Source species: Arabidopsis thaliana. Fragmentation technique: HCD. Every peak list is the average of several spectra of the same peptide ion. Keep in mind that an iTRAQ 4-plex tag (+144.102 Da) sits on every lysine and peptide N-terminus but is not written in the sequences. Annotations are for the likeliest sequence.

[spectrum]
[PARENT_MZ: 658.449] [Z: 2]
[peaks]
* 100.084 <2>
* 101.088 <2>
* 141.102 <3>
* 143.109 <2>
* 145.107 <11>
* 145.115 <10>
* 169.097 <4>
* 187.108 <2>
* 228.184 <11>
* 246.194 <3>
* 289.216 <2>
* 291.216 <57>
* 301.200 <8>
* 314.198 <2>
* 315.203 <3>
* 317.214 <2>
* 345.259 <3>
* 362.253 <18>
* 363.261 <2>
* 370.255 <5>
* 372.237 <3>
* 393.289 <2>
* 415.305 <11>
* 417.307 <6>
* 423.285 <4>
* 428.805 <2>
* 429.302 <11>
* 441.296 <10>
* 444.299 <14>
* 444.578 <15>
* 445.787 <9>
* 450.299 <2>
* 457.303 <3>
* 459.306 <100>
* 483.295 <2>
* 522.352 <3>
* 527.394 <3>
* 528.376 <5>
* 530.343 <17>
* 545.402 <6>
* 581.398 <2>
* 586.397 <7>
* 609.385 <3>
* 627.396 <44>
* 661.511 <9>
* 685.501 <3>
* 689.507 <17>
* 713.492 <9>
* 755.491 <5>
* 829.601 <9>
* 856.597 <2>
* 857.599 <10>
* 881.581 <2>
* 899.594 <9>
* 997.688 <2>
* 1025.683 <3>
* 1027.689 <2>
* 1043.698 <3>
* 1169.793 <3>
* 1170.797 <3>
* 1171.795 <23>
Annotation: 291.216 y1 | 362.253 y2 | 459.306 y3 | 530.343 y4 | 627.396 y5 | 899.594 y6 | 450.299 y6++ | 417.307 b1 | 689.507 b2 | 857.599 b4 | 429.302 b4++ | 1025.683 b6 | 441.296 y3-H2O | 661.511 a2 | 829.601 a4 | 997.688 a6 | 141.102 internal PA-CO | 169.097 internal PA | 370.255 internal KP | 145.107 whole tag | 363.261 y2 isotope
Candidate sequences:
1. KKPAPAK (prob. 0.99)
Molecular formula: C50[13C]12H110N14[15N]4O12 | Monoisotopic mass: 1314.8835 Da | Organism: Arabidopsis thaliana